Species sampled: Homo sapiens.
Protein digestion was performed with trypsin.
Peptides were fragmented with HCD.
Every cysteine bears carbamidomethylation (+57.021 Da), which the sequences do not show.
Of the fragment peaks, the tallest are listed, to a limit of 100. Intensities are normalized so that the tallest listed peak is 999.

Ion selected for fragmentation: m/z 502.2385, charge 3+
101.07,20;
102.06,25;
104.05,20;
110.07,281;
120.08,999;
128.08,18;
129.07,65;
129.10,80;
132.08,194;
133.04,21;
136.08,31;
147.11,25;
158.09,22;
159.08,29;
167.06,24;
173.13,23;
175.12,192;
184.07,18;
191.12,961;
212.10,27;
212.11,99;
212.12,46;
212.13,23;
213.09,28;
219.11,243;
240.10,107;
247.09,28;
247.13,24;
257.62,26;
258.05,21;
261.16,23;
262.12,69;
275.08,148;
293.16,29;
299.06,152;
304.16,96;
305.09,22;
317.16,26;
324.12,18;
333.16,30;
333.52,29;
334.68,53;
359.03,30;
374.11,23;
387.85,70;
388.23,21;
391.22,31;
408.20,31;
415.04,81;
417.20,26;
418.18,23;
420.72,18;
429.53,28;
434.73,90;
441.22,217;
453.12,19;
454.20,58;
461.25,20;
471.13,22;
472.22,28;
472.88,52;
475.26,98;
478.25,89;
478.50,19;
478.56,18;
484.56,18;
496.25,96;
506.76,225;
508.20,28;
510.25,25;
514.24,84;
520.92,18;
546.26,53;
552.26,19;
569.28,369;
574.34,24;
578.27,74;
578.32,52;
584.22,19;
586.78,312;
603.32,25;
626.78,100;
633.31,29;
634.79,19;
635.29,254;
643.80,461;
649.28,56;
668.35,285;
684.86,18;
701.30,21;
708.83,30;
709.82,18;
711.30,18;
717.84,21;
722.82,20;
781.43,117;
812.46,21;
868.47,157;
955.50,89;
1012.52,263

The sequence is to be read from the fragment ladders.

Precursor (3+) at m/z 502.2385: neutral mass 1503.694 Da.

From a start of water plus a proton (19.018), the y ions read from the C-terminal end:
y1 175.12: +156.10 = R
y2 304.16: +129.04 = E
y3 441.22: +137.06 = H
y4 569.28: +128.06 = Q
y5 668.35: +99.07 = V
y6 781.43: +113.08 = L/I
y7 868.47: +87.04 = S
y8 955.50: +87.03 = S
y9 1012.52: +57.02 = G
Taking the last y ion from MH+ leaves 492.18 = an unread stretch

b series | from N-terminus | start H+ (1.007):
b2 219.11: +218.10 = a gap, perhaps A + F
b3 333.16: +114.05 = N

Joining the ladders at b 333.16 and y 1012.52: 160.03 = C(+57.02)

Partial sequence: [gap 218.10]NCGSSLVQHER. L is written for L/I.

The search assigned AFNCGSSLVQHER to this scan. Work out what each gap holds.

AF accounts for the 218.10 gap (calc. 218.106).
Whole peptide: calculated 1503.689 Da, measured 1503.694.

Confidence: 0.99
Ion assignments:
y1: 175.12
y2: 304.16
y3: 441.22
y4: 569.28
y5: 668.35
y5++: 334.68
y6: 781.43
y6++: 391.22
y7: 868.47
y7++: 434.73
y8: 955.50
y8++: 478.25
y9: 1012.52
y9++: 506.76
y10++: 586.78
y11++: 643.80
y11+++: 429.53
y12+++: 478.56
b2: 219.11
b3: 333.16
y1-NH3: 158.09
y3-H2O++: 212.11
y4-NH3: 552.26
y10-NH3++: 578.27
y11-H2O++: 634.79
y11-NH3++: 635.29
y12-NH3++: 708.83
a2: 191.12
int. NC-CO: 247.09
int. FN: 262.12
int. NC: 275.08
int. CGS: 305.09
Imm-Q: 101.07
Imm-E: 102.06
Imm-H: 110.07
Imm-F: 120.08
Imm-C(cam): 133.04